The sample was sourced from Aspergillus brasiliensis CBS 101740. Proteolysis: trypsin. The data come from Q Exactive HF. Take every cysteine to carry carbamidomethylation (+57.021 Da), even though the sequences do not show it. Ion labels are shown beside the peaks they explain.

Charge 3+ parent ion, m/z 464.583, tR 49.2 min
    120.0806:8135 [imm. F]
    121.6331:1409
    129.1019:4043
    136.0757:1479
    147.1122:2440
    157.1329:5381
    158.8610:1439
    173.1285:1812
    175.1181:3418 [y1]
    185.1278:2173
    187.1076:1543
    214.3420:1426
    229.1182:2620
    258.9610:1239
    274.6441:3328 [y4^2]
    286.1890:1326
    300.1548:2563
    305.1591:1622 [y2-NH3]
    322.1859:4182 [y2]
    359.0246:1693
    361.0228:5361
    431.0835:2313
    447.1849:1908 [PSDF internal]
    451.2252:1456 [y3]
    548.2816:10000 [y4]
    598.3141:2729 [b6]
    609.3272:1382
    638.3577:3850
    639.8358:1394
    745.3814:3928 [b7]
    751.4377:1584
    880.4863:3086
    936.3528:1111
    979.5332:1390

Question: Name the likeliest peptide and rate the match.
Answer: KVAPSDFVPEFR (confidence 99%)

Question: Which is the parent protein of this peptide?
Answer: Uncharacterized protein (ASPBRDRAFT_452865, A0A1L9US92), residues 38 to 49.

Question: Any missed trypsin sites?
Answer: The peptide has 1, after K1.